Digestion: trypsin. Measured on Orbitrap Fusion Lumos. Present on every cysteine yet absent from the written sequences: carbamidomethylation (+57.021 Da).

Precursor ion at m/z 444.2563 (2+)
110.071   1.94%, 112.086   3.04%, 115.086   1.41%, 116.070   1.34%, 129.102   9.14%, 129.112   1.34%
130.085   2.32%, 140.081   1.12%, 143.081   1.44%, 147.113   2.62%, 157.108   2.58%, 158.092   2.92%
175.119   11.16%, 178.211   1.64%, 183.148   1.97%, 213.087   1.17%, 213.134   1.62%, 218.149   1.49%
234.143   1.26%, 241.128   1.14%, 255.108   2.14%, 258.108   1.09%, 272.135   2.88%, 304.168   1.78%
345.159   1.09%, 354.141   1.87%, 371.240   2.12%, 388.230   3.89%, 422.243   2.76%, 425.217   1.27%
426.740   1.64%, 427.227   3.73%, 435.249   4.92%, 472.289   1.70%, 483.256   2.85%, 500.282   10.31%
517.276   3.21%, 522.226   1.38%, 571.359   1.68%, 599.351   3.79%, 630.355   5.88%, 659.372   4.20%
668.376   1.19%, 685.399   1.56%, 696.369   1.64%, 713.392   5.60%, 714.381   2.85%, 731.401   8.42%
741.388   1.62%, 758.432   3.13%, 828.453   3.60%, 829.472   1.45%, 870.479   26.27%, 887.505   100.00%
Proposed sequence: RTIEVNR 50%; else RTLEVNR 50%
I/L variants: identical fragment masses.
Peak annotations for the first candidate:
mz,ion
112.086,R-NH3 immonium
129.112,a1
157.108,y1-H2O
158.092,y1-NH3
175.119,y1
241.128,b2-NH3
272.135,y2-NH3
371.240,b3
388.230,y3
435.249,prec-H2O++
472.289,a4
483.256,b4-NH3
500.282,b4
517.276,y4
571.359,a5
599.351,b5
630.355,y5
685.399,a6
696.369,b6-NH3
713.392,b6
714.381,y6-NH3
731.401,y6
887.505,prec